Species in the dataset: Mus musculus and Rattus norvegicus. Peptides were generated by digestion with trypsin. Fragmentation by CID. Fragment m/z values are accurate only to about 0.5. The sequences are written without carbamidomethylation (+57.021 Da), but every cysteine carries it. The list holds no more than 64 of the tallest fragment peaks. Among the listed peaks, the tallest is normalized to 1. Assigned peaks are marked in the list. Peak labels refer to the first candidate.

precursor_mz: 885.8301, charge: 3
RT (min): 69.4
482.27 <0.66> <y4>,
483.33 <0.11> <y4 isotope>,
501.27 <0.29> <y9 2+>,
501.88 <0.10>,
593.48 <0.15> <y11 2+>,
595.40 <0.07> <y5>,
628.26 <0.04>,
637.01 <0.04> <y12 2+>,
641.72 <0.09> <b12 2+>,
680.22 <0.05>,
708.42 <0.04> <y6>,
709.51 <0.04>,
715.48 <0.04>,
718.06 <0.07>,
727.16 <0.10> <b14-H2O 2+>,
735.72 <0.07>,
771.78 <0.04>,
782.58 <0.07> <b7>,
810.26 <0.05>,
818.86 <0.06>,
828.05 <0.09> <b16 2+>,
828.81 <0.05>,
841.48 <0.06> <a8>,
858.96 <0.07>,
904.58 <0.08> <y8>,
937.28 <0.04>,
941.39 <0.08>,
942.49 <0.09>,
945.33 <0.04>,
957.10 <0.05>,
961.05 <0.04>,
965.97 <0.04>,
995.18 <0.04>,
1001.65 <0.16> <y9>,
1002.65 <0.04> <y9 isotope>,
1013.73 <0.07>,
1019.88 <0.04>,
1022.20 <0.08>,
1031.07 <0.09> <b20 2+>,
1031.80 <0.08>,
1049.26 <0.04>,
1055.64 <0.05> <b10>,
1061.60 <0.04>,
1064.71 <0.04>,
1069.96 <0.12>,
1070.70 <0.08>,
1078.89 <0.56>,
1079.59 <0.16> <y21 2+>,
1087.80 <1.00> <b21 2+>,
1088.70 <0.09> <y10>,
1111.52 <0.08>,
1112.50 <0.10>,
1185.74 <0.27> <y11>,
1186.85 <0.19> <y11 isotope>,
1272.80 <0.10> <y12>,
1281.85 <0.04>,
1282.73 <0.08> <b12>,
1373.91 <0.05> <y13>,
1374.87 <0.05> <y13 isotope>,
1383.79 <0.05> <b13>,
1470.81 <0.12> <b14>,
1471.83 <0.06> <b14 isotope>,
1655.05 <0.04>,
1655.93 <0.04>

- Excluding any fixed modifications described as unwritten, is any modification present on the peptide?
  No, none to report.

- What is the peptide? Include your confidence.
  IRDNLGISADNLTSPSPPVLIPPLR
ID confidence: 99%
Runners-up: none

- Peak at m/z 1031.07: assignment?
  For m/z 1031.07, the assignment is b20 2+: the first 20 residues (IRDNLGISADNLTSPSPPVL), charge 2+.